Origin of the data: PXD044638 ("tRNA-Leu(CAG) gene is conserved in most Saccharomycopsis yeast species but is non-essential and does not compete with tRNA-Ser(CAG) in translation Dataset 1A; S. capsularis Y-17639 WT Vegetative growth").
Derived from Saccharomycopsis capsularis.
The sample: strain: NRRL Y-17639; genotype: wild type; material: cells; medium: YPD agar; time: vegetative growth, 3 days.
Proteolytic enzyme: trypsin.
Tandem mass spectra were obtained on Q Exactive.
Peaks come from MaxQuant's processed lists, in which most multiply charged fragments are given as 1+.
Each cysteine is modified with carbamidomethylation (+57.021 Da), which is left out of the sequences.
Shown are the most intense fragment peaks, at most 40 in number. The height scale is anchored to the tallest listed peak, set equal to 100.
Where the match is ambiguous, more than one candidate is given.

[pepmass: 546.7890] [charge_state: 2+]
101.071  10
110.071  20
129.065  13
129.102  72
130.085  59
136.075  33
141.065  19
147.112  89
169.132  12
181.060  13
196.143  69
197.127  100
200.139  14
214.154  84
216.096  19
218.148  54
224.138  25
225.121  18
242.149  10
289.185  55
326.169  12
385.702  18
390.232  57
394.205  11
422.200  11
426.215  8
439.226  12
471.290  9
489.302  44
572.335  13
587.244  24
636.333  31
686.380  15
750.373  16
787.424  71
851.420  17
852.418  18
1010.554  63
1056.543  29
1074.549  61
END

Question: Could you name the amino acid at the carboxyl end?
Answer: The residue is lysine (K).

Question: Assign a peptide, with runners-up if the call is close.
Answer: QLTNM[Oxidation]VTAAK
Estimated probability: 0.99

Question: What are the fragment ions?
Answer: 147.112 [y_1] | 214.154 [a_2] | 129.102 [y_1-H2O] | 787.424 [y_8-CH4SO] | 130.085 [y_1-NH3] | 390.232 [y_4] | 289.185 [y_3] | 218.148 [y_2] | 489.302 [y_5] | 636.333 [y_6] | 224.138 [b_2-H2O] | 587.244 [b_5-NH3] | 216.096 [TN internal] | 225.121 [b_2-NH3] | 852.418 [y_8 13C] | 851.420 [y_8] | 750.373 [y_7] | 686.380 [y_7-CH4SO] | 200.139 [y_2-H2O] | 572.335 [y_6-CH4SO] | 326.169 [b_3-NH3] | 439.226 [b_4-H2O] | 242.149 [b_2] | 101.071 [a_1] | 471.290 [y_5-H2O] | 426.215 [y_8 2+]

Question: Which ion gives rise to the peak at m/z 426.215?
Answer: The ion at m/z 426.215 is y_8 2+, corresponding to the last 8 residues (TNMVTAAK), charge 2+.

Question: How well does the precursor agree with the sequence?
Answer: Using the theoretical m/z of 546.7895, one obtains an error of -1.0 ppm.